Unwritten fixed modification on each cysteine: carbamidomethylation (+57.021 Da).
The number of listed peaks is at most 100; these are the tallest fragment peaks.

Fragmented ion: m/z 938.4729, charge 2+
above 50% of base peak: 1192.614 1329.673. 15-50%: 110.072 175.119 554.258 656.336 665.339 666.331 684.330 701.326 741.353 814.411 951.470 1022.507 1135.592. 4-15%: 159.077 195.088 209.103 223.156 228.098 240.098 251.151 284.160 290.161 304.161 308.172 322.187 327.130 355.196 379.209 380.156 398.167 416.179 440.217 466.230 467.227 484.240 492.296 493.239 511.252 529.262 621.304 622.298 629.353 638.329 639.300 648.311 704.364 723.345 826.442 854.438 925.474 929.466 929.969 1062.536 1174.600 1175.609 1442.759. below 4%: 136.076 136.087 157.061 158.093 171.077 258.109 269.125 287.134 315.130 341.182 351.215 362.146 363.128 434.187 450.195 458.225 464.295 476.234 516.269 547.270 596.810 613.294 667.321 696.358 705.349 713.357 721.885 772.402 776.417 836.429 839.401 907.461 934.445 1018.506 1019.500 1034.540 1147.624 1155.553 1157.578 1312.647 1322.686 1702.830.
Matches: {"ASSSTLHGLAHIFSYER": "near certain, 99%"}
Formula: C83H126N24O26
Monoisotopic mass: 1874.9275 Da
Mass error: +2.0 ppm
Explained intensity: 79%
Backbone bonds with an ion: 14 of 16
Species: Homo sapiens
Order not shown by the fragments: A1-S2
Fragment assignments: 175.119 (y1+), 304.161 (y2+), 467.227 (y3+), 554.258 (y4+), 701.326 (y5+), 814.411 (y6+), 951.470 (y7+), 1022.507 (y8+), 1135.592 (y9+), 1192.614 (y10+), 596.810 (y10++), 1329.673 (y11+), 665.339 (y11++), 1442.759 (y12+), 721.885 (y12++), 772.402 (y13++), 159.077 (b2+), 434.187 (b5+), 547.270 (b6+), 684.330 (b7+), 741.353 (b8+), 854.438 (b9+), 925.474 (b10+), 1062.536 (b11+), 1175.609 (b12+), 1322.686 (b13+), 158.093 (y1-NH3+), 287.134 (y2-NH3+), 450.195 (y3-NH3+), 934.445 (y7-NH3+), 1174.600 (y10-H2O+), 1312.647 (y11-NH3+), 656.336 (y11-H2O++), 228.098 (b3-H2O+), 315.130 (b4-H2O+), 416.179 (b5-H2O+), 529.262 (b6-H2O+), 723.345 (b8-H2O+), 836.429 (b9-H2O+), 907.461 (b10-H2O+), 696.358 (b14-H2O++), 713.357 (a8+), 826.442 (a9+), 1034.540 (a11+), 1147.624 (a12+), 929.466 (prec-H2O++), 195.088 (int HG), 209.103 (int AH), 223.156 (int LH-CO), 251.151 (int LH), 308.172 (int LHG), 322.187 (int LAH), 379.209 (int HGLA), 511.252 (int IFSY), 110.072 (immonium H), 136.076 (immonium Y), 929.969 (prec-H2O++ isotope)

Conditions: Organism of origin: Homo sapiens. Fragmented using HCD.